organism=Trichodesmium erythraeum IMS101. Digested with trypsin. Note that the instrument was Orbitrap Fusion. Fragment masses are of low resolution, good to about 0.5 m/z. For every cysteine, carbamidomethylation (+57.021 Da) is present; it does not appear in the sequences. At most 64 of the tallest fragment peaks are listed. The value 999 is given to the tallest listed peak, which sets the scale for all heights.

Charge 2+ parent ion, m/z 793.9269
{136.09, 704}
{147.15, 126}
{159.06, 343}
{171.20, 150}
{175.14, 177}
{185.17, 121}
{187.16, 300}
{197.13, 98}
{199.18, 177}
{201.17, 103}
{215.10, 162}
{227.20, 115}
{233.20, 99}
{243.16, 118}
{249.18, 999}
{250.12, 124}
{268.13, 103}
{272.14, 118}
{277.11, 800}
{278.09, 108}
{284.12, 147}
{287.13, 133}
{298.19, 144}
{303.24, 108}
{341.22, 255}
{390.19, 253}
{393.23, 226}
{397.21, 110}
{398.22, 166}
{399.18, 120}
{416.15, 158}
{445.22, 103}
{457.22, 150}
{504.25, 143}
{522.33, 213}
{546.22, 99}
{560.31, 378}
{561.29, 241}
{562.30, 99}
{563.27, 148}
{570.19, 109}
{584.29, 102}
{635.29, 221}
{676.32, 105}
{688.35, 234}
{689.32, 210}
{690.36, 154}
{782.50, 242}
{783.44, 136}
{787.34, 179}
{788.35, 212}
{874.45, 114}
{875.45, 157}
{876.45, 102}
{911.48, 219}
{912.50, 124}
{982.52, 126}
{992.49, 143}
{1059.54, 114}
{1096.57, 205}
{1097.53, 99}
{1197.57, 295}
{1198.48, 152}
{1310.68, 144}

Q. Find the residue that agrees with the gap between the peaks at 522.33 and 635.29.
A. With a residue mass of 113.08, leucine or isoleucine (L/I) matches the gap of 112.96.

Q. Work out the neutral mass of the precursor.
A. By the relation M = (m/z − 1.00728) × 2, M is 1585.839 Da.

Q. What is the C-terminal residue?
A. It is lysine (K).

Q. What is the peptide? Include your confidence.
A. YLITNAEFLEFVK - high, 99%

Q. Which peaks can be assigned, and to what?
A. 147.15 = y1, 249.18 = a2, 277.11 = b2, 390.19 = b3, 393.23 = y3, 504.25 = y4-H2O, 522.33 = y4, 635.29 = y5, 676.32 = b6, 782.50 = y6, 783.44 = y6 iso1, 787.34 = b7-H2O, 788.35 = b7-NH3, 911.48 = y7, 912.50 = y7 iso1, 982.52 = y8, 1096.57 = y9, 1097.53 = y9 iso1, 1197.57 = y10, 1198.48 = y10 iso1, 1310.68 = y11

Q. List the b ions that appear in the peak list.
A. b2, b3 and b6.